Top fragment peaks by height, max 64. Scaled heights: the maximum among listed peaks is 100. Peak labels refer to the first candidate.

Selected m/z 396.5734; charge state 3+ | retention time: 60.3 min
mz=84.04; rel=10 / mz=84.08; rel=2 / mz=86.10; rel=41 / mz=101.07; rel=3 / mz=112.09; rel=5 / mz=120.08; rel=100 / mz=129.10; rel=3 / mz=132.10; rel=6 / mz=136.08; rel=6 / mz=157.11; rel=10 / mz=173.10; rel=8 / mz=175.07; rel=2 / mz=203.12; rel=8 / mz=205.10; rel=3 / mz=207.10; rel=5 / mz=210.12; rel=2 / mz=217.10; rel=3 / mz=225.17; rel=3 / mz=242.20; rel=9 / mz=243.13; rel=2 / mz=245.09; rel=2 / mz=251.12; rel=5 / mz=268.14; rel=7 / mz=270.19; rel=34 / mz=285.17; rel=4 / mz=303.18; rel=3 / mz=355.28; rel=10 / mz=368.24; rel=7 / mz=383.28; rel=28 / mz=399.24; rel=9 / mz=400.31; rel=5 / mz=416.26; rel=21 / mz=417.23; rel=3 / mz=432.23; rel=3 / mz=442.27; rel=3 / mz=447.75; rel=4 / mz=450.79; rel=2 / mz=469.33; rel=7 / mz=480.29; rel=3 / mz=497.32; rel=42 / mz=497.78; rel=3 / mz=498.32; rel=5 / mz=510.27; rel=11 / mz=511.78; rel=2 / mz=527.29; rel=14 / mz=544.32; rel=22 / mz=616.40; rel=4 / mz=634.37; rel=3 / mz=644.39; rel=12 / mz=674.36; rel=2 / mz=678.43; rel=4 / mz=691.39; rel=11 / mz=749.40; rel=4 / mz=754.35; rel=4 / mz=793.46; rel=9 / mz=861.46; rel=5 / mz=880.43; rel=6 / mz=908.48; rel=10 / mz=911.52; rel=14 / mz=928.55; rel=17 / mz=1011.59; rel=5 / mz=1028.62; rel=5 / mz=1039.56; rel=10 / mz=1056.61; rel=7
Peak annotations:
- 132.10: y1
- 416.26: y3
- 544.32: y4
- 691.39: y5
- 270.19: b2
- 383.28: b3
- 497.32: b4
- 644.39: b5
- 928.55: b7
- 1056.61: b8
- 243.13: y2-NH3
- 399.24: y3-NH3
- 527.29: y4-NH3
- 674.36: y5-NH3
- 480.29: b4-NH3
- 911.52: b7-NH3
- 242.20: a2
- 355.28: a3
- 469.33: a4
- 616.40: a5
- 1028.62: a8
- 285.17: internal-QR
- 432.23: internal-FQR
- 86.10: immonium L/I
- 101.07: immonium Q
- 112.09: immonium R-NH3
- 120.08: immonium F
Possible peptides:
1) RLLNFQRQL | 99%
Elemental formula: C53H90N18O13
Precursor mass error: +4.1 ppm
Share of listed intensity explained: 70%
Bond coverage: 7 of 8
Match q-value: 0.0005
Precursor neutral mass: 1186.698 Da

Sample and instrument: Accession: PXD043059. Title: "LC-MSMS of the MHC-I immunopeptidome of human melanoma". Source organism: Homo sapiens. Sample details: extract: MHC class I immunoprecipitated peptides. Digestion enzyme: none used. The experiment used orbitrap as its mass spectrometer.